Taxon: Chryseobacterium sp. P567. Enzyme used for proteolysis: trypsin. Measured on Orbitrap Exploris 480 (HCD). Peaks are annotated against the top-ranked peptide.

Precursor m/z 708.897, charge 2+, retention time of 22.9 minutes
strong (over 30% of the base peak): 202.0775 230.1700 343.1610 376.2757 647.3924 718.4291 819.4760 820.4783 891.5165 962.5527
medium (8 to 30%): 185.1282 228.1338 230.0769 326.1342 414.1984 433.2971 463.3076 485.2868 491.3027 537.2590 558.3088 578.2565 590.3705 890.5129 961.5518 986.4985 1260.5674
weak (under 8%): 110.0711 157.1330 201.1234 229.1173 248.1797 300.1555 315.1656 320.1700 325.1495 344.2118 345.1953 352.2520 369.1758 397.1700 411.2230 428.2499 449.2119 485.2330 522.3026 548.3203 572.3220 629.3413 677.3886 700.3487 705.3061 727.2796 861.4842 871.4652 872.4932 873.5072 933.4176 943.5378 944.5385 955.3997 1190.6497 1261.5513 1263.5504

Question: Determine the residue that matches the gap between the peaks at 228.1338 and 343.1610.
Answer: A gap of 115.0272 fits aspartate (D), residue mass 115.0269.

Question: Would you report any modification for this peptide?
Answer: Yes, it bears a TMT 6/10/11-plex tag on K12.

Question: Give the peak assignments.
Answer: 376.2757 [y1 +K[+229.1629]], 491.3027 [y2 +D], 590.3705 [y3 +V], 647.3924 [y4 +G], 718.4291 [y5 +A], 819.4760 [y6 +T], 890.5129 [y7 +A], 961.5518 [y8 +A], 228.1338 [b2 +IN], 343.1610 [b3 +D], 943.5378 [y8-H2O], 325.1495 [b3-H2O], 326.1342 [b3-NH3], 315.1656 [a3], 157.1330 [IA-CO internal], 185.1282 [IA internal], 201.1234 [DI-CO internal], 229.1173 [DI internal], 230.0769 [ND internal], 300.1555 [DIA internal], 414.1984 [NDIA internal], 230.1700 [whole tag], 820.4783 [y6 iso1]

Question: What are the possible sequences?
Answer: INDIAATAGVDK[+229.1629] (99%)

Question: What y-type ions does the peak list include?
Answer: y1, y2, y3, y4, y5, y6, y7 and y8.

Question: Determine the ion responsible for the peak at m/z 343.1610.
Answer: m/z 343.1610 represents b3, namely the first 3 residues (IND), charge 1+.